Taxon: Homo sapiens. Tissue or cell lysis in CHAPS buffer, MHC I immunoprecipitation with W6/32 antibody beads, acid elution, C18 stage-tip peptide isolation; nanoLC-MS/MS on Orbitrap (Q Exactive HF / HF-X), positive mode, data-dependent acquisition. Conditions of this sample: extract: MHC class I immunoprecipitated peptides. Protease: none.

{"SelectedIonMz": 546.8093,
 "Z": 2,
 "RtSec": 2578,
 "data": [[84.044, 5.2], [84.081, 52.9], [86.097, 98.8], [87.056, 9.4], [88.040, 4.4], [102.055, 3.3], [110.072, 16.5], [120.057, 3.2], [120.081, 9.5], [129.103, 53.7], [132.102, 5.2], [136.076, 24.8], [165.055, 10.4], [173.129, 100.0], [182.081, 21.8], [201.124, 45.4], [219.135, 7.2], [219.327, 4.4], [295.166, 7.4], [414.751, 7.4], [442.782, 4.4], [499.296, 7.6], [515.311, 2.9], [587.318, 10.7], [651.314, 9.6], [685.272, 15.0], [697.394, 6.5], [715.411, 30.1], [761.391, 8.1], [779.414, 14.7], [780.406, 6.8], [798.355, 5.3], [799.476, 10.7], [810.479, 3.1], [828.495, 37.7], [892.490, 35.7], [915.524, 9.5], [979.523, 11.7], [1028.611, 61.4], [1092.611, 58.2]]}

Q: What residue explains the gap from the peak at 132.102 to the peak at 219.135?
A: Gap of 87.033 observed, consistent with residue mass 87.032 for serine (S).

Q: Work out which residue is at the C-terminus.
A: Leucine or isoleucine (L/I).

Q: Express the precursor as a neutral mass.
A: Evaluating 2 × (m/z − 1.00728) gives 1091.604 Da.

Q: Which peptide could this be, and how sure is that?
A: SLLKRM(ox)ESL
Probability: 99%

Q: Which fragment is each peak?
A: 173.13 = a2 | 86.10 = L/I immonium | 1092.61 = precursor | 84.08 = K-NH3 immonium | 201.12 = b2 | 828.50 = y7-CH4SO | 892.49 = y7 | 715.41 = y6-CH4SO | 779.41 = y6 | 587.32 = y5-CH4SO | 651.31 = y5 | 219.14 = y2 | 84.04 = E-H2O immonium | 132.10 = y1 | 102.06 = E immonium

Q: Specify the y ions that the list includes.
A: y1, y2, y5, y6 and y7.